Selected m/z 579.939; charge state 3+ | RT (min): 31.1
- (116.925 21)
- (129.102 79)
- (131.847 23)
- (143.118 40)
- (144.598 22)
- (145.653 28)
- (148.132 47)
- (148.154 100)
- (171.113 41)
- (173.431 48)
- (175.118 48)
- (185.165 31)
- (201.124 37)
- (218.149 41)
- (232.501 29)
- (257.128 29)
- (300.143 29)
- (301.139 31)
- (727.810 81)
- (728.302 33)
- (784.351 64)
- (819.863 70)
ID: VALSDDETKETENMR
Estimated confidence: fairly confident
Other contenders: none in contention
Modifications: none
Calculated mass: 1736.7887 Da
Intensity explained: 35%
Bonds covered: 4 of 14
Protein match: DNA polymerase delta subunit 3 (POLD3, Q15054)
Protein's organism: Homo sapiens
Order not fixed by the main ion series: S4-M14
Matched peaks: 175.118 (y1) | 727.810 (y12^2) | 784.351 (y13^2) | 819.863 (y14^2) | 171.113 (b2) | 143.118 (a2)

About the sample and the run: The sample is from Homo sapiens. The sample: strain: HepG2; material: cell lysate; extract: RNA pulldown, in-gel tryptic digest. The protein sample was treated with trypsin for digestion. Instrument and fragmentation method: Orbitrap Fusion, HCD.